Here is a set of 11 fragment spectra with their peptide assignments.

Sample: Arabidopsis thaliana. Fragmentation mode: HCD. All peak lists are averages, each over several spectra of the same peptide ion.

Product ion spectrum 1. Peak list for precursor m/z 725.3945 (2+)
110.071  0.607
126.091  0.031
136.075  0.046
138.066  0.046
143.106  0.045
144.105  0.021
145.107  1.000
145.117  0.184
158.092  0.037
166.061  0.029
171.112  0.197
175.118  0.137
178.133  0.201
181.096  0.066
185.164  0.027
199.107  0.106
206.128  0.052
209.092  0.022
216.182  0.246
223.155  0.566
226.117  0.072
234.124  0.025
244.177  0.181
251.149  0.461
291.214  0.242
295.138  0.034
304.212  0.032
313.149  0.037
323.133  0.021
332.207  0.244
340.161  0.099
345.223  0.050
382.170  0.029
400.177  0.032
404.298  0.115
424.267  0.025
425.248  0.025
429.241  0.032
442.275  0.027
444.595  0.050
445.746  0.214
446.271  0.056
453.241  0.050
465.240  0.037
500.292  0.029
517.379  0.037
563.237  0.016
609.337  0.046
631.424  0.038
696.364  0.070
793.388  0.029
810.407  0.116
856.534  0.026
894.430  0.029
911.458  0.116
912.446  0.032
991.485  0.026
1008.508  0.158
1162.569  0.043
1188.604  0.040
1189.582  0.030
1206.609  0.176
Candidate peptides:
* (itraq4)-VPTPTNSYTGIR, firm, 99%
Theoretical neutral mass: 1448.7745 Da; Backbone bonds with an ion: 9 of 11
Assigned peaks: y1 +R = 175.12, y3 +GI = 345.22, y4 +T = 446.27, y5 +Y = 609.34, y6 +S = 696.36, y7 +N = 810.41, y8 +T = 911.46, y9 +P = 1008.51, y11 +PT = 1206.61, b1 +(itraq4)-V = 244.18, b3 +PT = 442.28, y1-NH3 = 158.09, y4-NH3 = 429.24, y7-NH3 = 793.39, y8-NH3 = 894.43, y9-NH3 = 991.49, y11-H2O = 1188.60, y11-NH3 = 1189.58, b3-H2O = 424.27, a1 = 216.18, int(PTN-H2O) = 295.14, int(PTN) = 313.15, int(PTNS) = 400.18, int(PTNSY) = 563.24, immonium Y = 136.08, intact tag = 145.11, y8 M+1 = 912.45

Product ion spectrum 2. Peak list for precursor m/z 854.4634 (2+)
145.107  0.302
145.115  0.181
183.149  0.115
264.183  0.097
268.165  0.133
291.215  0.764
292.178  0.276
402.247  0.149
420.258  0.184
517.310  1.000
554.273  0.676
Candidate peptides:
* (itraq4)-FFDPLGLAADPEK(itraq4), good, 90%
Theoretical neutral mass: 1706.9123 Da; Backbone bonds with an ion: 5 of 12
Assigned peaks: y1 +K(itraq4) = 291.22, y2 +E = 420.26, y3 +P = 517.31, b1 +(itraq4)-F = 292.18, b3 +FD = 554.27, y2-H2O = 402.25, a1 = 264.18, int(PLG) = 268.17, intact tag = 145.11

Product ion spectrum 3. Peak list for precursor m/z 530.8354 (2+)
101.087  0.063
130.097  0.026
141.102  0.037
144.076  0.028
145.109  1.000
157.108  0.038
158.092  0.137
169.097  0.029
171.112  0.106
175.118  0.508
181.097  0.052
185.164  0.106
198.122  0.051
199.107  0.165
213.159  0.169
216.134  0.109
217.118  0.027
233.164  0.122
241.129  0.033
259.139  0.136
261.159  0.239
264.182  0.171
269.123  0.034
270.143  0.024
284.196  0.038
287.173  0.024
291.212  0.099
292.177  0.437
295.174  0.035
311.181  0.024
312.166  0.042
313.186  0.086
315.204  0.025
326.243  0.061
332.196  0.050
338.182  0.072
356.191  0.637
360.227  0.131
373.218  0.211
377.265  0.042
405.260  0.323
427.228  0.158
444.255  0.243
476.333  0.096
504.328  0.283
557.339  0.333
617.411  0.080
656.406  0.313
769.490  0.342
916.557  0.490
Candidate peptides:
* (itraq4)-FLVLAPTR, firm, 99%
Theoretical neutral mass: 1059.6563 Da; Backbone bonds with an ion: 6 of 7
Assigned peaks: y1 +R = 175.12, y3 +PT = 373.22, y4 +A = 444.26, y5 +L = 557.34, y6 +V = 656.41, y7 +L = 769.49, b1 +(itraq4)-F = 292.18, b2 +L = 405.26, b3 +V = 504.33, b4 +L = 617.41, y1-H2O = 157.11, y1-NH3 = 158.09, y2-NH3 = 259.14, y3-NH3 = 356.19, y4-NH3 = 427.23, a1 = 264.18, a2 = 377.27, a3 = 476.33, int(AP-CO) = 141.10, int(AP) = 169.10, int(PT-CO) = 171.11, int(PT-H2O) = 181.10, int(LV-CO) = 185.16, int(PT) = 199.11, int(LV) = 213.16, int(APT) = 270.14, int(VLA) = 284.20, int(LVL) = 326.24, intact tag = 145.11

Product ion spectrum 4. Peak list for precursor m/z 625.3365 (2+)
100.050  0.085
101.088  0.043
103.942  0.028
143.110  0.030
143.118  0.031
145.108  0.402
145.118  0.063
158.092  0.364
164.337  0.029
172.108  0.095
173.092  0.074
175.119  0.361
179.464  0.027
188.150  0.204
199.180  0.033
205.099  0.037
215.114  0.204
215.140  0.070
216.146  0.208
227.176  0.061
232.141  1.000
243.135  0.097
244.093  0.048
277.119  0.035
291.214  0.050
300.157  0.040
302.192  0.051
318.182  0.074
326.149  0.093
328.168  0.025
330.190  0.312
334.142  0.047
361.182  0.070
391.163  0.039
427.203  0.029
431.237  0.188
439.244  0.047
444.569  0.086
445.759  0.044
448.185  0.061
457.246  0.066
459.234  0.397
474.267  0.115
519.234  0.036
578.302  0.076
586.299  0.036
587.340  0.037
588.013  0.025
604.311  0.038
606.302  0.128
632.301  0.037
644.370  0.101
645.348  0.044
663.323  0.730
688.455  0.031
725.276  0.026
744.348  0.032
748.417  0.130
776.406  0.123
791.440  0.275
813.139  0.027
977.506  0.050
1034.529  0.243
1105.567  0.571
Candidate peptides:
* (itraq4)-AGGEFGILEGR, firm, 99%
Theoretical neutral mass: 1248.6584 Da; Backbone bonds with an ion: 10 of 10
Assigned peaks: y1 +R = 175.12, y2 +G = 232.14, y3 +E = 361.18, y4 +L = 474.27, y6 +GI = 644.37, y7 +F = 791.44, y9 +GE = 977.51, y10 +G = 1034.53, b1 +(itraq4)-A = 216.15, b3 +GG = 330.19, b4 +E = 459.23, b5 +F = 606.30, b6 +G = 663.32, b7 +I = 776.41, y1-NH3 = 158.09, y2-NH3 = 215.11, y4-NH3 = 457.25, a1 = 188.15, a3 = 302.19, a4 = 431.24, a5 = 578.30, a7 = 748.42, int(IL-CO) = 199.18, int(FG) = 205.10, int(LE-CO) = 215.14, int(IL) = 227.18, int(LE) = 243.14, int(GGE) = 244.09, int(EF) = 277.12, int(LEG) = 300.16, int(FGI) = 318.18, int(GEF) = 334.14, int(GGEF) = 391.16, intact tag = 145.11

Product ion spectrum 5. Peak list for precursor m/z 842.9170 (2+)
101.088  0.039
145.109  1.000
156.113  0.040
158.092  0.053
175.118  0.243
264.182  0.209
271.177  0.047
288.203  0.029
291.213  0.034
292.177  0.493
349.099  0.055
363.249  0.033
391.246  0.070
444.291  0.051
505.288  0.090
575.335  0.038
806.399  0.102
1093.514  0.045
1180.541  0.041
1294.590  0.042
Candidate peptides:
* (itraq4)-FVNSGTEAC(cam)MGVLR, firm, 99%
Theoretical neutral mass: 1683.8194 Da; Backbone bonds with an ion: 9 of 13
Assigned peaks: y1 +R = 175.12, y2 +L = 288.20, y4 +GV = 444.29, y5 +M = 575.34, y7 +AC(cam) = 806.40, y10 +GTE = 1093.51, y11 +S = 1180.54, y12 +N = 1294.59, b1 +(itraq4)-F = 292.18, b2 +V = 391.25, b3 +N = 505.29, y1-NH3 = 158.09, y2-NH3 = 271.18, a1 = 264.18, a2 = 363.25, int(C(cam)MG) = 349.10, intact tag = 145.11

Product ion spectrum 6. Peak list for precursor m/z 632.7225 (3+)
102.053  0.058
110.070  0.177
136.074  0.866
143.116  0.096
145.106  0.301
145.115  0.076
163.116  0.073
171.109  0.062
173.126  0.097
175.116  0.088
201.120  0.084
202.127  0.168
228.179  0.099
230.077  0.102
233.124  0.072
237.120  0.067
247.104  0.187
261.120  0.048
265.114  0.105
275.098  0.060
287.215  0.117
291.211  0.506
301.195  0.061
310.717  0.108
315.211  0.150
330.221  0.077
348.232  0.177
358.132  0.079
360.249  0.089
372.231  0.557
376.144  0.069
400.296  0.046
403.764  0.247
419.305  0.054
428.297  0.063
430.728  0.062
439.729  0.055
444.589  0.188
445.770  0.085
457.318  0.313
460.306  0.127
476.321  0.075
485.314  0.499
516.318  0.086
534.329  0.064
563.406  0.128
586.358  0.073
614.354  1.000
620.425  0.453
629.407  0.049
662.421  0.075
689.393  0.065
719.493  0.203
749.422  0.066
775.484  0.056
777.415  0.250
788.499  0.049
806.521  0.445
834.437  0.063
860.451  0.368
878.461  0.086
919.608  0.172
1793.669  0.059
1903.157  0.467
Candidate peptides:
* (itraq4)-GLGLEYTVISVGK(itraq4)K(itraq4), firm, 99%
Theoretical neutral mass: 1895.1457 Da; Backbone bonds with an ion: 13 of 13
Assigned peaks: y1 +K(itraq4) = 291.21, y2 +K(itraq4) = 563.41, y3 +G = 620.43, y3(2+) = 310.72, y4 +V = 719.49, y4(2+) = 360.25, y5 +S = 806.52, y5(2+) = 403.76, y6 +I = 919.61, y6(2+) = 460.31, b1 +(itraq4)-G = 202.13, b2 +L = 315.21, b3 +G = 372.23, b4 +L = 485.31, b5 +E = 614.35, b6 +Y = 777.42, b7 +T = 878.46, b7-H2O = 860.45, a2 = 287.22, a4 = 457.32, a5 = 586.36, a6 = 749.42, int(LG-CO) = 143.12, int(LG) = 171.11, int(TV-CO) = 173.13, int(TV) = 201.12, int(YT-CO) = 237.12, int(YT-H2O) = 247.10, int(YT) = 265.11, int(GK(itraq4)) = 330.22, int(SVGK(itraq4)) = 516.32, immonium E = 102.05, immonium Y = 136.07, intact tag = 145.11

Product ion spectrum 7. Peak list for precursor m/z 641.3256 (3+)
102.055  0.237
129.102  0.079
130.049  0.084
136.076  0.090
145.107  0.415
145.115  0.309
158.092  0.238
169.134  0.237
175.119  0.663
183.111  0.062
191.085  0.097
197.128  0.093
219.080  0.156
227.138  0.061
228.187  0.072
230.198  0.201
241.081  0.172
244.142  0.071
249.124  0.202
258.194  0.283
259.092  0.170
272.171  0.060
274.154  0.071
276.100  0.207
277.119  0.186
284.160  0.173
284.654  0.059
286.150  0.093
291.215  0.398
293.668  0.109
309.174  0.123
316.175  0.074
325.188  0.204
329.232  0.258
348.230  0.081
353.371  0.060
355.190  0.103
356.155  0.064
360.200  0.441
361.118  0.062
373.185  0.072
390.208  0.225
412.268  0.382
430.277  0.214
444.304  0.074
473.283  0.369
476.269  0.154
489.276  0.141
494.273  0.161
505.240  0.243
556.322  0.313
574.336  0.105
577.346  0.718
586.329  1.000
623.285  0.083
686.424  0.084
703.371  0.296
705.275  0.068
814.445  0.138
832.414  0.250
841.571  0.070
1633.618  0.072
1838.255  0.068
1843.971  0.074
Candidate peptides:
* (itraq4)-GTGITEEFEEVPVQSR, firm, 99%
Theoretical neutral mass: 1920.9551 Da; Backbone bonds with an ion: 10 of 15
Assigned peaks: y1 +R = 175.12, y3 +QS = 390.21, y4 +V = 489.28, y5 +P = 586.33, y5(2+) = 293.67, y7 +EV = 814.45, b3 +(itraq4)-GTG = 360.20, b4 +I = 473.28, b5 +T = 574.34, b6 +E = 703.37, b7 +E = 832.41, y1-NH3 = 158.09, y2-H2O = 244.14, y3-NH3 = 373.19, b5-H2O = 556.32, int(PVQ) = 325.19, immonium E = 102.06, intact tag = 145.11

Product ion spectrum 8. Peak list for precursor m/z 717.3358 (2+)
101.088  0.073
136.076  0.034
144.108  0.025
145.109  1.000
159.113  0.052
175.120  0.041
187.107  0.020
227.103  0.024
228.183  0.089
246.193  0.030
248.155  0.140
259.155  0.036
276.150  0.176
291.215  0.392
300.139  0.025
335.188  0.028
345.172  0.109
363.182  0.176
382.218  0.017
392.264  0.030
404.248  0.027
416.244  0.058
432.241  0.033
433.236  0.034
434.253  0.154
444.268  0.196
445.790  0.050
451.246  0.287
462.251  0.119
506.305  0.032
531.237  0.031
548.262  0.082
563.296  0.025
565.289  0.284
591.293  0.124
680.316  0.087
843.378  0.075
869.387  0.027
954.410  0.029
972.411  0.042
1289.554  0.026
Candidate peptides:
* (itraq4)-MSVEYDNC(cam)K(itraq4), firm, 99%
Theoretical neutral mass: 1432.6570 Da; Backbone bonds with an ion: 8 of 8
Assigned peaks: y1 +K(itraq4) = 291.22, y2 +C(cam) = 451.25, y3 +N = 565.29, y4 +D = 680.32, y5 +Y = 843.38, b1 +(itraq4)-M = 276.15, b2 +S = 363.18, b3 +V = 462.25, b4 +E = 591.29, b6 +YD = 869.39, y2-H2O = 433.24, y3-NH3 = 548.26, y6-H2O = 954.41, b2-H2O = 345.17, a1 = 248.16, a2 = 335.19, a3 = 434.25, a4 = 563.30, int(SV-CO) = 159.11, int(SV) = 187.11, immonium Y = 136.08, intact tag = 145.11

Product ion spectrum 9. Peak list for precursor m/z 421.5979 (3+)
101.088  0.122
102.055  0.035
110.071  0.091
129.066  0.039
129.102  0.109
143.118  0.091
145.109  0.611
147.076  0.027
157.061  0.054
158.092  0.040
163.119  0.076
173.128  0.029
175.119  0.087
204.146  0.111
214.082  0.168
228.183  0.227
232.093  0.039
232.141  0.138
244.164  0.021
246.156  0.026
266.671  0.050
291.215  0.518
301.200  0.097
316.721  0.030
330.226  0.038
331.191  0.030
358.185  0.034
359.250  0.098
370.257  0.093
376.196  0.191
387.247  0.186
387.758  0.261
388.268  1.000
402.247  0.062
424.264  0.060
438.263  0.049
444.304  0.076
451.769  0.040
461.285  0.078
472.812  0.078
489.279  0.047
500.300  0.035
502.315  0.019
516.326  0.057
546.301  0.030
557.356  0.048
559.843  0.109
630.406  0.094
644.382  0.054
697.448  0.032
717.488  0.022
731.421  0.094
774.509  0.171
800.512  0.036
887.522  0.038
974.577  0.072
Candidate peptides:
* (itraq4)-SSGIGGK(itraq4)PK(itraq4), firm, 99%
Theoretical neutral mass: 1261.7720 Da; Backbone bonds with an ion: 7 of 8
Assigned peaks: y1 +K(itraq4) = 291.22, y2 +P = 388.27, y4 +GK(itraq4) = 717.49, y4(2+) = 359.25, y5 +G = 774.51, y5(2+) = 387.76, y6(2+) +I = 444.30, y7(2+) +G = 472.81, y8(2+) +S = 516.33, b1 +(itraq4)-S = 232.14, b3 +SG = 376.20, b4 +I = 489.28, b5 +G = 546.30, b7(2+) +GK(itraq4) = 438.26, y2-H2O = 370.26, b3-H2O = 358.19, a1 = 204.15, a4 = 461.29, int(GK(itraq4)) = 330.23, int(GGK(itraq4)) = 387.25, intact tag = 145.11

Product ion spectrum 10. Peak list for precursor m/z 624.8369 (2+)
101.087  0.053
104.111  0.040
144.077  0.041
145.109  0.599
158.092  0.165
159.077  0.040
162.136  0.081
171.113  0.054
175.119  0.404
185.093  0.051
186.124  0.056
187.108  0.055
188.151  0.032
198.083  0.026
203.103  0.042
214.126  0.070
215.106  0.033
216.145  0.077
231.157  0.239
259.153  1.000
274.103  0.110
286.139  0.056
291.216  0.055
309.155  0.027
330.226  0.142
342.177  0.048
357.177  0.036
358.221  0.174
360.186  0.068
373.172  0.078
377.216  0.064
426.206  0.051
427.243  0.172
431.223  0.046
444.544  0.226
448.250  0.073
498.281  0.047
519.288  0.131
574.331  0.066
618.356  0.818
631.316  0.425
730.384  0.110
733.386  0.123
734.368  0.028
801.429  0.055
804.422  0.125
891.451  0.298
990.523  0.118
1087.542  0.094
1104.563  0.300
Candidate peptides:
* (itraq4)-NVSADVAATTR, firm, 99%
Theoretical neutral mass: 1247.6592 Da; Backbone bonds with an ion: 9 of 10
Assigned peaks: y1 +R = 175.12, y3 +TT = 377.22, y4 +A = 448.25, y5 +A = 519.29, y6 +V = 618.36, y7 +D = 733.39, y8 +A = 804.42, y9 +S = 891.45, y10 +V = 990.52, b1 +(itraq4)-N = 259.15, b2 +V = 358.22, b5 +SAD = 631.32, b6 +V = 730.38, b7 +A = 801.43, y1-NH3 = 158.09, y3-NH3 = 360.19, y4-NH3 = 431.22, b3-H2O = 427.24, b4-H2O = 498.28, a1 = 231.16, a2 = 330.23, int(SA) = 159.08, int(VA) = 171.11, int(TT-H2O) = 185.09, int(VS) = 187.11, int(TT) = 203.10, int(DV) = 215.11, int(SAD) = 274.10, int(ADV) = 286.14, int(ADVA) = 357.18, int(VSAD) = 373.17, intact tag = 145.11

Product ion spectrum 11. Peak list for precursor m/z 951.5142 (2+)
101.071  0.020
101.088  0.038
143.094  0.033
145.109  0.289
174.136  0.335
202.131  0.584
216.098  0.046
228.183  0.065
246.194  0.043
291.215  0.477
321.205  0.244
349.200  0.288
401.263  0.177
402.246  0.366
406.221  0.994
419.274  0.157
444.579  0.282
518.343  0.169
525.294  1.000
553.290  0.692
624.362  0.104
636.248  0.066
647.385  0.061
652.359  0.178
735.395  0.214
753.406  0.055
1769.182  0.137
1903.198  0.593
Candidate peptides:
* (itraq4)-GFGFVTLSSSQEVQK(itraq4), firm, 99%
Theoretical neutral mass: 1901.0138 Da; Backbone bonds with an ion: 10 of 14
Assigned peaks: y1 +K(itraq4) = 291.22, y2 +Q = 419.27, y3 +V = 518.34, y4 +E = 647.39, b1 +(itraq4)-G = 202.13, b2 +F = 349.20, b3 +G = 406.22, b4 +F = 553.29, b5 +V = 652.36, b6 +T = 753.41, y2-H2O = 401.26, y2-NH3 = 402.25, b6-H2O = 735.40, a1 = 174.14, a2 = 321.21, a4 = 525.29, a5 = 624.36, int(SQ) = 216.10, immonium Q = 101.07, intact tag = 145.11